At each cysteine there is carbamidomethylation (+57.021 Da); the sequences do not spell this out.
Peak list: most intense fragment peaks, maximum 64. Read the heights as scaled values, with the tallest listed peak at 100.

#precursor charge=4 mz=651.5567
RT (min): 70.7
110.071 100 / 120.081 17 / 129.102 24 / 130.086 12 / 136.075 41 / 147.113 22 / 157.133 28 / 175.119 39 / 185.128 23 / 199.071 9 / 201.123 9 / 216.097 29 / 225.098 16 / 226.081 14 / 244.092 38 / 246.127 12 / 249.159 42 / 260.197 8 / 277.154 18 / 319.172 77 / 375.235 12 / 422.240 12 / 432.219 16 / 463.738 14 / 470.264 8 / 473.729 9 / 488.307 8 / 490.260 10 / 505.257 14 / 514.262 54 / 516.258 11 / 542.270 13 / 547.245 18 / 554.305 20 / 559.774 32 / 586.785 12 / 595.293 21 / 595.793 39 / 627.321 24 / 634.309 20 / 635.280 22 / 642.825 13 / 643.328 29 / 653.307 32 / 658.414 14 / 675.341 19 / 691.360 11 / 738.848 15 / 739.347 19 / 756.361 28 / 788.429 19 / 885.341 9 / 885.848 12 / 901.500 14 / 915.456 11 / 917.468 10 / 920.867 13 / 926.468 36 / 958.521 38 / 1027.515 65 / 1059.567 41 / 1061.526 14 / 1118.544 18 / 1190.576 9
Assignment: HSAFVPTHSYPEEGLEMHHLER (fairly confident)
Cleavages seen: 7 of 21
Taxon: Mus musculus
Order not fixed by the main ion series: H1-S2, A3-V5, P6-S9, P11-M17, H19-E21
Peak labels: 110.071 [imm(H)], 136.075 [imm(Y)], 175.119 [y1], 554.305 [y4], 739.347 [y12++ iso1], 547.245 [y13+++], 120.081 [imm(F)], 225.098 [b2], 738.848 [y12++], 542.270 [b5], 691.360 [y5], 473.729 [b9-H2O++]

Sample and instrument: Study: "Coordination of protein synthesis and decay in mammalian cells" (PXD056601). Sample: Mus musculus. The proteins were cleaved with trypsin. Recorded with HCD fragmentation (instrument: Orbitrap Exploris 480).